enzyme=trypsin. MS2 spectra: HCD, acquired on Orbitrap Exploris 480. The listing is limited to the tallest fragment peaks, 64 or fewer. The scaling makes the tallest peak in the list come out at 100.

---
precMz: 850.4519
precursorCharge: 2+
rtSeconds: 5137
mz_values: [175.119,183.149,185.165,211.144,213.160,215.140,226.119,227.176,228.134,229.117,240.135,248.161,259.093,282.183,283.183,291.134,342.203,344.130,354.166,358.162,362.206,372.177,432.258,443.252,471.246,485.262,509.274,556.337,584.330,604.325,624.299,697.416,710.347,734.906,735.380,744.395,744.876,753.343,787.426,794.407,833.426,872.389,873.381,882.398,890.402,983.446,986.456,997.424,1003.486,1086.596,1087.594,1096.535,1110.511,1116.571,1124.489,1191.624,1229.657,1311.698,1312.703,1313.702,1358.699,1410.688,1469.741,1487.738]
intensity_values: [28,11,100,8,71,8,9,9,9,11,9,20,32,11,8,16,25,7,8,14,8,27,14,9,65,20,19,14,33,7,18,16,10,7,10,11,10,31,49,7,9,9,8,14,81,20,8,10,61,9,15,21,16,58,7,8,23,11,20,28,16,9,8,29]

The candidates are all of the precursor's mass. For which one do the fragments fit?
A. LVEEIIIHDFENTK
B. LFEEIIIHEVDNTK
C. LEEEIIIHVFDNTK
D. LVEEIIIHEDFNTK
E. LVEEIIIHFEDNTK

Choice D, LVEEIIIHEDFNTK. Matches among the b and y ions: 14 for A, 2 for B, 5 for C, 17 for D and 14 for E.

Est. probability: 99%
Peak labels: 185.165 -> a2; 213.160 -> b2; 227.176 -> internal-II; 229.117 -> internal-VE; 248.161 -> y2; 259.093 -> internal-EE; 342.203 -> b3; 354.166 -> internal-EEI-H2O; 358.162 -> internal-VEE; 362.206 -> y3; 372.177 -> internal-EEI; 443.252 -> a4; 471.246 -> b4; 485.262 -> internal-EEII; 509.274 -> y4; 556.337 -> a5; 584.330 -> b5; 624.299 -> y5; 697.416 -> b6; 753.343 -> y6; 872.389 -> y7-H2O; 873.381 -> y7-NH3; 890.402 -> y7; 986.456 -> y8-NH3; 1003.486 -> y8; 1116.571 -> y9; 1191.624 -> b10; 1229.657 -> y10; 1358.699 -> y11; 1469.741 -> y12-H2O; 1487.738 -> y12